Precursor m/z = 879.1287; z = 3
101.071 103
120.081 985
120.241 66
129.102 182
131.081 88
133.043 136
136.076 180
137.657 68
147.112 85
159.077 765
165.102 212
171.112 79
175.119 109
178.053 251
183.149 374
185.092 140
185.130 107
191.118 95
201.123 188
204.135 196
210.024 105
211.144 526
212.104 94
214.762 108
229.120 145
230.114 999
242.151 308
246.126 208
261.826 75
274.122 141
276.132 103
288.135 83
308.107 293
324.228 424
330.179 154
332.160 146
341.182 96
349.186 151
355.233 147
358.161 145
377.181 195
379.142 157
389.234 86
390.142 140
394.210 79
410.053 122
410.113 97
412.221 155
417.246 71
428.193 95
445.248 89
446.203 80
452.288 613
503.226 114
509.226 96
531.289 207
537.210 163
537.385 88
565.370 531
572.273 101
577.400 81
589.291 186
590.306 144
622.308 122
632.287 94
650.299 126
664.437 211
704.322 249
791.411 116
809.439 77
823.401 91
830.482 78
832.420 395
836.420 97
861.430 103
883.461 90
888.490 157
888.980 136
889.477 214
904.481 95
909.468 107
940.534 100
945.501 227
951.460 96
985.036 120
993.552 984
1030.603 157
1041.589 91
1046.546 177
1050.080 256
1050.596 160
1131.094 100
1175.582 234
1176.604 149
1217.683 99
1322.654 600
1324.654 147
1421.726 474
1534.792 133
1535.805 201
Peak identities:
| m/z | ion |
|---|---|
| 101.071 | immonium Q |
| 120.081 | immonium F |
| 129.102 | y1-H2O |
| 131.081 | a2 |
| 133.043 | immonium C(cam) |
| 147.112 | y1 |
| 159.077 | b2 |
| 183.149 | LP-CO internal |
| 204.135 | y2 |
| 211.144 | LP internal |
| 212.104 | b3-H2O |
| 230.114 | b3 |
| 242.151 | LQ internal |
| 246.126 | C(cam)L-CO internal |
| 274.122 | C(cam)L internal |
| 276.132 | GAF internal |
| 308.107 | FC(cam) internal |
| 324.228 | LPI internal |
| 349.186 | a4 |
| 355.233 | ILQ internal |
| 377.181 | b4 |
| 379.142 | AFC(cam) internal |
| 452.288 | PILQ internal |
| 537.210 | b5 |
| 565.370 | PILQI internal |
| 572.273 | y5-NH3 |
| 589.291 | y5 |
| 632.287 | b6-H2O |
| 650.299 | b6 |
| 664.437 | PILQIV internal |
| 704.322 | y6 |
| 832.420 | y7 |
| 888.490 | y15++ |
| 945.501 | y8 |
| 985.036 | y17-NH3++ |
| 993.552 | y17++ |
| 1041.589 | y18-NH3++ |
| 1046.546 | y9 |
| 1050.080 | y18++ |
| 1175.582 | y10 |
| 1322.654 | y11 |
| 1421.726 | y12 |
| 1534.792 | y13 |
| 1535.805 | y13 M+1 |
Possible peptides: {"TGAFC(cam)LPILQIVFETLKDQQEGK": "99%"}
Molecular formula: C119H191N29O36S
Monoisotopic mass: 2634.3727 Da
Precursor mass error: -3.2 ppm
Matched intensity: 66%
Bond coverage: 17 of 22
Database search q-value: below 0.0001
Observed mass: 2634.364 Da

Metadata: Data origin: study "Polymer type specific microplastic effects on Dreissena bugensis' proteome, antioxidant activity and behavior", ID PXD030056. The sample is from Dreissena rostriformis bugensis. Conditions of this sample: material: digestive gland. The proteins were cleaved with trypsin. Mass spectrometer used: Q Exactive HF-X.